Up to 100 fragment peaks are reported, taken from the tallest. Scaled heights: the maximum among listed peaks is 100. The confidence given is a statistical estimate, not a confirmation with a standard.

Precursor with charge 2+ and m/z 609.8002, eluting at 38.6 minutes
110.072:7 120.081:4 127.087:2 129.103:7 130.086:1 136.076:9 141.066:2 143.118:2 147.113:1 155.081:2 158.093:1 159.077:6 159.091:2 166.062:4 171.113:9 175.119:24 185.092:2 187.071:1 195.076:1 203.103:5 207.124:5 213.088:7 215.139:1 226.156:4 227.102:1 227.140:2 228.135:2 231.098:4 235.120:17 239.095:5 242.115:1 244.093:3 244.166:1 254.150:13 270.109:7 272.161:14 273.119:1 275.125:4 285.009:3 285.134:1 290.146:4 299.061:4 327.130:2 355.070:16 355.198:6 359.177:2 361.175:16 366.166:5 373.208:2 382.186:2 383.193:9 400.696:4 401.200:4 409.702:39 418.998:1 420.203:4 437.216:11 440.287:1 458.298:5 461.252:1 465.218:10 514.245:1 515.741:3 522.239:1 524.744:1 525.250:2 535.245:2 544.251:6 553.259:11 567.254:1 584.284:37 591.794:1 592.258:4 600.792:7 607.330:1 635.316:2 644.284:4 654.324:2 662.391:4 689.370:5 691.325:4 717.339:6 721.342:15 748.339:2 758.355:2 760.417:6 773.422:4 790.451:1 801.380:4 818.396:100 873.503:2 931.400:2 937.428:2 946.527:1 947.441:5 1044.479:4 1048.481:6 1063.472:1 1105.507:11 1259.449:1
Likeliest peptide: LGTEPHFFDR - high, 99%
Share of listed intensity explained: 72% | Organism: Homo sapiens | Order not shown by the fragments: none
Assignments:
818.396: y6
409.702: y6++
584.284: y4
175.119: y1
235.120: internal-PH
361.175: y5++
721.342: y5
272.161: b3
254.150: b3-H2O
437.216: y3
553.259: y9++
1105.507: y9
465.218: y7-H2O++
171.113: b2
383.193: b4-H2O
110.072: imm H
213.088: internal-TE-H2O
600.792: p-H2O++
544.251: y9-H2O++
1048.481: y8
159.077: internal-GT
947.441: y7
207.124: internal-PH-CO
203.103: internal-TE-CO
401.200: b4
290.146: y2
231.098: internal-TE
644.284: internal-PHFFD
400.696: y6-H2O++
120.081: imm F
1044.479: b9
515.741: y8-H2O++
143.118: a2
525.250: y8++ M+1
141.066: internal-GT-H2O
373.208: a4
635.316: b6
382.186: internal-PHF
285.134: internal-HF
524.744: y8++
158.093: y1-NH3
244.166: a3
227.102: internal-EP
567.254: y4-NH3
273.119: y2-NH3

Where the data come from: The sample was prepared from Homo sapiens. The technique used to fragment the peptides was HCD.